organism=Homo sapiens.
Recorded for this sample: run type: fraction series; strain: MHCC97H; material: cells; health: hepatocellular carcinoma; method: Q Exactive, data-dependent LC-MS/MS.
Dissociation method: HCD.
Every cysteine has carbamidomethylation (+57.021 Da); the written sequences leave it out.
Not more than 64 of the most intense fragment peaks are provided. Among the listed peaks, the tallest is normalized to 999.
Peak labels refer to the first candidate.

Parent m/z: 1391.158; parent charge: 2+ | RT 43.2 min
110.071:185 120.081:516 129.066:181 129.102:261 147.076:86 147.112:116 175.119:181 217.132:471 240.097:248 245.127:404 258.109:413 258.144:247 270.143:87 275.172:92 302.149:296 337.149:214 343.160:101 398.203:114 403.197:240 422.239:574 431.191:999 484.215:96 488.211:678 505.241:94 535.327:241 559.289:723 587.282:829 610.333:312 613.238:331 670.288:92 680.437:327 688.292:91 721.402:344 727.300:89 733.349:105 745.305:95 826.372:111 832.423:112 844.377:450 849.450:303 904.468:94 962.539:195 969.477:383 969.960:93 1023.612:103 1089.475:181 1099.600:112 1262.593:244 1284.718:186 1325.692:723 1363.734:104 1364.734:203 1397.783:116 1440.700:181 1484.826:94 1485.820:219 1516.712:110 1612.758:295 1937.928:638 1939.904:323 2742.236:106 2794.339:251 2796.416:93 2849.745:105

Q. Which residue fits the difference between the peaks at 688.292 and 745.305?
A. The observed gap, 57.013, agrees with the residue mass of glycine (G), 57.021.

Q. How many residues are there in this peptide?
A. Length: 24 residues.

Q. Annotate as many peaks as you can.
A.
imm(H)	110.07
imm(F)	120.08
y1-H2O	129.10
y1	147.11
int. PF-CO	217.13
b2-H2O	240.10
int. PF	245.13
b2	258.11
y2-NH3	258.14
y2	275.17
int. PFG	302.15
b3-H2O	337.15
int. GEGV	343.16
y3	422.24
int. PFGE	431.19
b4-H2O	484.22
int. PFGEG	488.21
y4	535.33
int. PFGEGV	587.28
b6-H2O	670.29
b6	688.29
y5	721.40
b7-H2O	727.30
b7	745.31
b8-H2O	826.37
y6-NH3	832.42
b8	844.38
y6	849.45
y7	962.54
y16^2	969.48
y8	1099.60
y22^2	1262.59
y10	1325.69
y11	1440.70
y13	1612.76
y16	1937.93

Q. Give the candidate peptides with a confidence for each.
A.
1. EQPFGEGVPLDGDDPEHIQWIFQK: 99%

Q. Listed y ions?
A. y1, y2, y3, y4, y5, y6, y7, y8, y10, y11, y13, y16 and y22.

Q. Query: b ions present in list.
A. b2, b6, b7 and b8.